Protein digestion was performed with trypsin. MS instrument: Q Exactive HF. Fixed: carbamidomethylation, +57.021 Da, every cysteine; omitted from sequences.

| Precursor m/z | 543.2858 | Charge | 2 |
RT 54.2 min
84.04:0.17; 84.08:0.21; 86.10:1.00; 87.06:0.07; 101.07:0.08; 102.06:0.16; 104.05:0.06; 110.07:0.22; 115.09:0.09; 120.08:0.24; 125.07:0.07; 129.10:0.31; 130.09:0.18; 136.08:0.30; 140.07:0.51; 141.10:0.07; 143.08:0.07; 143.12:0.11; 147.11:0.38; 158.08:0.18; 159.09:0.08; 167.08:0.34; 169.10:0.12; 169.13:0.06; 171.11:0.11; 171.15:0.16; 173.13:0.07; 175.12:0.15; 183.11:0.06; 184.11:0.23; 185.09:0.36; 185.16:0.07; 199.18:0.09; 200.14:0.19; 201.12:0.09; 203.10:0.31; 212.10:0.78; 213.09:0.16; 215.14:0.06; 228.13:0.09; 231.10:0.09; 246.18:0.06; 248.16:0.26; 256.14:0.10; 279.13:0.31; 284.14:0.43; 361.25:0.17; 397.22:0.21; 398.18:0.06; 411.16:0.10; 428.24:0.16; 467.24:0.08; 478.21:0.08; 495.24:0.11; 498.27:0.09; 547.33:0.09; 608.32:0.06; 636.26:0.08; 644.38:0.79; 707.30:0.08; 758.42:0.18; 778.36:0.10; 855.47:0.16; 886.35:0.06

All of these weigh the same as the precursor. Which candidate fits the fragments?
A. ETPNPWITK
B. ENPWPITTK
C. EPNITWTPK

A, i.e. ETPNPWITK.

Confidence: 99%
Annotation: immonium E-H2O (84.04), immonium K-NH3 (84.08), immonium L/I (86.10), immonium N (87.06), a1 (102.06), y1-H2O (129.10), y1-NH3 (130.09), y1 (147.11), immonium W (159.09), a2 (203.10), b2-H2O (213.09), b2 (231.10), y2 (248.16), y3 (361.25), PWI internal (397.22), NPW internal (398.18), y7++ (428.24), PNPW internal (495.24), PWIT internal (498.27), y4 (547.33), PNPWI internal (608.32), y5 (644.38), y6 (758.42), y7 (855.47)